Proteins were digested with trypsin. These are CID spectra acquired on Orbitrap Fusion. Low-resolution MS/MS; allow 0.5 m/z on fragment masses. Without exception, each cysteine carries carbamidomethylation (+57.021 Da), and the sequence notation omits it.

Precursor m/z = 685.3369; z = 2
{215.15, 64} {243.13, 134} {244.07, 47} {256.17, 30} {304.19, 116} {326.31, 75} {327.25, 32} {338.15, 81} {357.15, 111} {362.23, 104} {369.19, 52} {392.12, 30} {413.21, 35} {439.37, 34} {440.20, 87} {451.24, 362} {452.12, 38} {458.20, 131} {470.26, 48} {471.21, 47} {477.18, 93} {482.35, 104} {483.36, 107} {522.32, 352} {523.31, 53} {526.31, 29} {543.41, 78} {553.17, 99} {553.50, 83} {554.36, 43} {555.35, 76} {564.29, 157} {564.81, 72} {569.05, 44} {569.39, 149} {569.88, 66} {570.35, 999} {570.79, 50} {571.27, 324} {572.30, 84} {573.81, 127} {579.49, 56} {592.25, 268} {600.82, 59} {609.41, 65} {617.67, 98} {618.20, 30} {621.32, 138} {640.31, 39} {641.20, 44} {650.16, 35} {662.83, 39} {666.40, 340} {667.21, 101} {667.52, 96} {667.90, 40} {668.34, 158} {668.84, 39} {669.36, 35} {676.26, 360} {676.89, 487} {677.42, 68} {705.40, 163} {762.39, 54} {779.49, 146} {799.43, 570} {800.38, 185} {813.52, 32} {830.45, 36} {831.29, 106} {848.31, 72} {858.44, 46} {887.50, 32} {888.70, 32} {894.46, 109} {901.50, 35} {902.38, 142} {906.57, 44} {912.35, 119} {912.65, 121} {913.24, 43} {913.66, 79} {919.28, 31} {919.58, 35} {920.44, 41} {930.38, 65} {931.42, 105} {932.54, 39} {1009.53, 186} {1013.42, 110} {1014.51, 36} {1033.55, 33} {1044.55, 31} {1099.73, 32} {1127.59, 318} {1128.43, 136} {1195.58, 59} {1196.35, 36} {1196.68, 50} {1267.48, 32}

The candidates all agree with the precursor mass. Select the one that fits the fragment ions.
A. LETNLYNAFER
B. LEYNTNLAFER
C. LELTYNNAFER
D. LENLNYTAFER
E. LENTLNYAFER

The answer is LENTLNYAFER, option E. Count of matched b and y ions: 13 for A, 11 for B, 11 for C, 12 for D and 15 for E.

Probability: 99%
Matched peaks: a2 (215.15); b2 (243.13); y2 (304.19); b3 (357.15); b4-H2O (440.20); y3 (451.24); y3 isotope (452.12); b4 (458.20); y4 (522.32); y4 isotope (523.31); y9^2+ (564.29); b6-NH3 or y5-NH3 (668.34); prec-H2O^2+ (676.26); y6 (799.43); y6 isotope (800.38); b7-H2O (830.45); y7-H2O (894.46); b8-H2O (901.50); b8-NH3 (902.38); y7 (912.35); b8 (919.58); y8 (1013.42); y8 isotope (1014.51); y9 (1127.59); y9 isotope (1128.43); b10 (1195.58)